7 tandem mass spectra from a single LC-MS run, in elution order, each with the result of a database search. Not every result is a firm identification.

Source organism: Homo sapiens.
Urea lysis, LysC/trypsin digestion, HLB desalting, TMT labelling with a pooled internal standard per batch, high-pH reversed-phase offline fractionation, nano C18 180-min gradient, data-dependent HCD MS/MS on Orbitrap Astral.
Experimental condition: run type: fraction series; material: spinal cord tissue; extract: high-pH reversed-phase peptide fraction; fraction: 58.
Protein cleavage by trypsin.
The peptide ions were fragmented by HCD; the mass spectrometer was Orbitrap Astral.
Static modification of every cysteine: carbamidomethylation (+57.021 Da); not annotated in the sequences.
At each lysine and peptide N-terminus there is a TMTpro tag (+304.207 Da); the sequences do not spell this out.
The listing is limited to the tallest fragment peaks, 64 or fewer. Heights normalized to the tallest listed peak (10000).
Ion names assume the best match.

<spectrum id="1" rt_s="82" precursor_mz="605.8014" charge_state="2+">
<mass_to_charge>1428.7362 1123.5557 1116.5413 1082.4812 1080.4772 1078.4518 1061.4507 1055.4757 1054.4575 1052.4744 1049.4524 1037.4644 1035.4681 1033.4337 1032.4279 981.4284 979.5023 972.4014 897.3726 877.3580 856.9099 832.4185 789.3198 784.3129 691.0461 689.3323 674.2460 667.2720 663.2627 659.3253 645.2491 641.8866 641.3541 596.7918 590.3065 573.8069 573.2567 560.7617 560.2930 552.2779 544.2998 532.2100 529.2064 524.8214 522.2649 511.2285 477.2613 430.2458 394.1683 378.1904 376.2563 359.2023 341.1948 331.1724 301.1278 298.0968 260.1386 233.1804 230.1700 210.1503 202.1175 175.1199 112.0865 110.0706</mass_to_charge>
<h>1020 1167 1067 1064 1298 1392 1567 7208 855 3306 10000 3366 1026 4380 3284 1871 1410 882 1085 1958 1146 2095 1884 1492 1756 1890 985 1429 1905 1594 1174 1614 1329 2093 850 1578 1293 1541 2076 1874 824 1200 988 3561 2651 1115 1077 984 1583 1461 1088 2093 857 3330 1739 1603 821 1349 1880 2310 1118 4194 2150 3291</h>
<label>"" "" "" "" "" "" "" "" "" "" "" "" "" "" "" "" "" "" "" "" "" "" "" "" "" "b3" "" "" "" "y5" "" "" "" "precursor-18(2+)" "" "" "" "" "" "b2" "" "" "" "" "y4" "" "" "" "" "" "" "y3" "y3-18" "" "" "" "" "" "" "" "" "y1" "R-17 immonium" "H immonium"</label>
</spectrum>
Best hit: SCHYPSR (good)
PTMs: only the fixed ones | Intensity explained: 18% | Source protein: Heat shock protein beta-8 (HSPB8, Q9UJY1) | Organism: Homo sapiens | Specificity: one end was not made by the enzyme

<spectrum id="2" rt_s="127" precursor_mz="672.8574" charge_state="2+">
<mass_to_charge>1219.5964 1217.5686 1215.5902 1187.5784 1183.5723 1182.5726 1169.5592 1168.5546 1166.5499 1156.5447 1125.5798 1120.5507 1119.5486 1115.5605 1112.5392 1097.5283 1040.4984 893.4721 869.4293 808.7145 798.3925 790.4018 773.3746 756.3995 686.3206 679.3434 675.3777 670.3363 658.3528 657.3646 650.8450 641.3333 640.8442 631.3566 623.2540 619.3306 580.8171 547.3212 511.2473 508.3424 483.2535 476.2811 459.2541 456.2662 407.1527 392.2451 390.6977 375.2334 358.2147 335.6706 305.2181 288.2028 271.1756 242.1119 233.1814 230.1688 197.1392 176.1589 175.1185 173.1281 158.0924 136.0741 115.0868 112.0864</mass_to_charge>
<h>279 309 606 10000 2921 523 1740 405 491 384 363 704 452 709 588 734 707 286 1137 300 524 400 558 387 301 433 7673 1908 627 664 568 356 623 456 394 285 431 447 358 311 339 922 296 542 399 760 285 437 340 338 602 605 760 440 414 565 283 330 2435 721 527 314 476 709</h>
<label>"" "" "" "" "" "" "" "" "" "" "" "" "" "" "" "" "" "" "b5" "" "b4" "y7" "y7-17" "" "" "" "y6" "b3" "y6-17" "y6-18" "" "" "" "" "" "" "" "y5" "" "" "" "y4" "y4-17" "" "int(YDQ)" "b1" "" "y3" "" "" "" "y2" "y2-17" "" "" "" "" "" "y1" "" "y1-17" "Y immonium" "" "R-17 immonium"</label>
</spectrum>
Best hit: SYDQATSLR (firm)
PTMs: only the fixed ones | Intensity explained: 40% | Source protein: Carbonic anhydrase 2 (CA2, P00918) | Organism: Homo sapiens | Specificity: one end was not made by the enzyme

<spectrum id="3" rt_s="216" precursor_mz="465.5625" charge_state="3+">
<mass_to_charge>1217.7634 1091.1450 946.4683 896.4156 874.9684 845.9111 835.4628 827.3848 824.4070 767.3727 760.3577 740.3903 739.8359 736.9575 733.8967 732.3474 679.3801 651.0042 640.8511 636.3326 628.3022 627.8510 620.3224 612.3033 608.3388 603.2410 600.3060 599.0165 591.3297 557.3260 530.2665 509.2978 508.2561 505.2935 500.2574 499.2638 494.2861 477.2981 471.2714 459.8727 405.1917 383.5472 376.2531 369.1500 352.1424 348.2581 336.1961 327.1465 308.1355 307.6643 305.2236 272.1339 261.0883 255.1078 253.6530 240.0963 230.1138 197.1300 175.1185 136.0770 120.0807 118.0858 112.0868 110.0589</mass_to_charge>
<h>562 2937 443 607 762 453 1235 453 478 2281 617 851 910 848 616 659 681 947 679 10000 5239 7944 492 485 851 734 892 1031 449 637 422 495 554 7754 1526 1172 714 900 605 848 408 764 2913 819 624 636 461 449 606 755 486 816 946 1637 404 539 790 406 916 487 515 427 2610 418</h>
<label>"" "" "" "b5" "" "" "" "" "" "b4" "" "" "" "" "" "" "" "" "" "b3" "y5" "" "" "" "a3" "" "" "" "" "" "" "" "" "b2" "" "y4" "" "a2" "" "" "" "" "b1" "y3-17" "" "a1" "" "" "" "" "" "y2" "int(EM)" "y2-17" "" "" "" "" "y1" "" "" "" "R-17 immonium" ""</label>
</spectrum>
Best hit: AEMMELND(-h2o)R (good)
PTMs: dehydration on D8 | Intensity explained: 50% | Source protein: Glial fibrillary acidic protein (GFAP, P14136) | Organism: Homo sapiens

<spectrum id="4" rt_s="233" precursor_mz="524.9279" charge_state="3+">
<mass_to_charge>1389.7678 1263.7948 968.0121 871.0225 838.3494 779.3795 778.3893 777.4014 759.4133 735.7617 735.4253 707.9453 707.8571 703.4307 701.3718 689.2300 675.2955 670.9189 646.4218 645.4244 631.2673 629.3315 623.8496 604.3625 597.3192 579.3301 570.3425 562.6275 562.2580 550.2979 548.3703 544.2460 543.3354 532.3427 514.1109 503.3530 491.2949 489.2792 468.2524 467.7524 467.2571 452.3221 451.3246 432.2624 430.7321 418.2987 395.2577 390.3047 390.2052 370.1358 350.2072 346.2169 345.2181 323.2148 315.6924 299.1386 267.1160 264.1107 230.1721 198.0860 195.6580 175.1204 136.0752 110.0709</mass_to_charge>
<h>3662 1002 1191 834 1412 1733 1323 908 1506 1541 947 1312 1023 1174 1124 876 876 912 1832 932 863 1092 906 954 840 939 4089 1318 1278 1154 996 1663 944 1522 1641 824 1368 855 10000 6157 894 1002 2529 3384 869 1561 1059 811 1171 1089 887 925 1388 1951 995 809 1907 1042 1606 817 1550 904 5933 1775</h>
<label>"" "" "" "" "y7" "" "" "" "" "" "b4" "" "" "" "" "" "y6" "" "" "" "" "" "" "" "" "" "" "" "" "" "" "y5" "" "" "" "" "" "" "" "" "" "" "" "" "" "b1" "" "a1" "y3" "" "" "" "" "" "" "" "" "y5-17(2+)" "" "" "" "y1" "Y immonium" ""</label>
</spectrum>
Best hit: IETSYMD(-h2o)GTNR (speculative) or IETSYMDGT(-h2o)NR (speculative)
The fragments leave the site open.

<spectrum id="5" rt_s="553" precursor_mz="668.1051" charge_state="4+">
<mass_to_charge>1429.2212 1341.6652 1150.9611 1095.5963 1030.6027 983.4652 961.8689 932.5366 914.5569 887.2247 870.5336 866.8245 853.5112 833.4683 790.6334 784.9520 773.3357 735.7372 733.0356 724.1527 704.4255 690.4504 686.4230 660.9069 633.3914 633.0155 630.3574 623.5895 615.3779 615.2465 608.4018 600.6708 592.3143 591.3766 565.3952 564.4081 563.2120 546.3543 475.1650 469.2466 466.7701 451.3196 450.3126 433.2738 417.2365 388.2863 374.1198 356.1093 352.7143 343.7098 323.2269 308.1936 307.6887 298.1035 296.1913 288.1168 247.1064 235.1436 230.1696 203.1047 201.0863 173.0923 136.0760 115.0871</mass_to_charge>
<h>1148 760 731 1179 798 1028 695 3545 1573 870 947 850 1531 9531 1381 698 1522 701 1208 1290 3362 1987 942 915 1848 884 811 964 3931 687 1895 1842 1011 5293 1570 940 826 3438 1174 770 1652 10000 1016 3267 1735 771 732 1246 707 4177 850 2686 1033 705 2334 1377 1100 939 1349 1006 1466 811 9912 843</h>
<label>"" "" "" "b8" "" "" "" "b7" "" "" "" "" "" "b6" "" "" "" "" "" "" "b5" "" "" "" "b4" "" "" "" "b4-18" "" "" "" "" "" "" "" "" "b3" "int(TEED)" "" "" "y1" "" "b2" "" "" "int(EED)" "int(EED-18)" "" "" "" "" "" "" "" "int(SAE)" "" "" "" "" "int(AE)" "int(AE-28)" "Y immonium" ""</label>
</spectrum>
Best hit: GAISAEVYTEEDAASYVRK isolated at M+2 (good)
PTMs: only the fixed ones | Intensity explained: 48% | Source protein: cAMP-dependent protein kinase type I-alpha regulatory subunit (PRKAR1A, P10644) | Organism: Homo sapiens

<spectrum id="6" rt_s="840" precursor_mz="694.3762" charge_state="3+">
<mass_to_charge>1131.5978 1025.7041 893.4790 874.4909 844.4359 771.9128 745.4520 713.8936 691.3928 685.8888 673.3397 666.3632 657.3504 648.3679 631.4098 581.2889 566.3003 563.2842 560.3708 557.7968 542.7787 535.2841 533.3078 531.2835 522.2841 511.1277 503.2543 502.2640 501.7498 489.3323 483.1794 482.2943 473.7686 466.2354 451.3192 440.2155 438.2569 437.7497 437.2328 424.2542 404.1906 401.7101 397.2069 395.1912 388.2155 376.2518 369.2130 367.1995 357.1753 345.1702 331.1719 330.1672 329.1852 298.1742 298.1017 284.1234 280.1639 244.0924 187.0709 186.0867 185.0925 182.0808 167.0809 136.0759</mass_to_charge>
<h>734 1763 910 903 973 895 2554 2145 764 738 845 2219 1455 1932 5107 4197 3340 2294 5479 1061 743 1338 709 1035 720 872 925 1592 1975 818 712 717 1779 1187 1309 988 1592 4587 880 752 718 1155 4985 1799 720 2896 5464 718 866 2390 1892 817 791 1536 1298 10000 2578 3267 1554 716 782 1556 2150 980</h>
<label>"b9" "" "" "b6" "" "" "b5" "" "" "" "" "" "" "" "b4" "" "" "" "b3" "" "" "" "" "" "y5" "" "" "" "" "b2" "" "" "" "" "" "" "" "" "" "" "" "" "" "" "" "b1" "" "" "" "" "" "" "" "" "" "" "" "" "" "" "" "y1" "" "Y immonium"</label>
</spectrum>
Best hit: AIAANEADAVTLDAGLVY (firm)
PTMs: only the fixed ones | Intensity explained: 19% | Source protein: Serotransferrin (TF, P02787) | Organism: Homo sapiens | Specificity: one end was not made by the enzyme

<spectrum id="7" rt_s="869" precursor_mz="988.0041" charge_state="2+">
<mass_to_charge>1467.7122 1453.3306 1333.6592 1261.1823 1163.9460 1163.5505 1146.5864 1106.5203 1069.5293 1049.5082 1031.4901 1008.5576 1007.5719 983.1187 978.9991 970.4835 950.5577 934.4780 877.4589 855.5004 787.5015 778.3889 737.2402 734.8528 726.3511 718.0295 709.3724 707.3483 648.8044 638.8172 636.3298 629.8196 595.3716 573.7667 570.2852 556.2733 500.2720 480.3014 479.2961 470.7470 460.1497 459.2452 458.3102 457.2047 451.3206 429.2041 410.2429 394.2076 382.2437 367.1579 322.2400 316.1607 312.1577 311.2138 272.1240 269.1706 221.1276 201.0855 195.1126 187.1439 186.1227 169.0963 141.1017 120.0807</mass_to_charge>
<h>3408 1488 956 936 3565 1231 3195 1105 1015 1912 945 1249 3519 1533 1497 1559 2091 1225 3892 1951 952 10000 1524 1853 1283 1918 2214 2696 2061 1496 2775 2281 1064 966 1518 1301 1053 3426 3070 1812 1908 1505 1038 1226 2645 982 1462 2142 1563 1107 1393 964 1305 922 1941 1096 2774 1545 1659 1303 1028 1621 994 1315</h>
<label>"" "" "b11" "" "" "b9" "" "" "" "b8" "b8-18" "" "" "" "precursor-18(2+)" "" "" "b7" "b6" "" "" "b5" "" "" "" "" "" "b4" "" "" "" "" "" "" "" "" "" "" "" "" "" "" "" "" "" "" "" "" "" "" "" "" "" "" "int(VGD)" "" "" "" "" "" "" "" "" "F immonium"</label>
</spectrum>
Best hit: DTDAAVGDNIGYITFV (fair)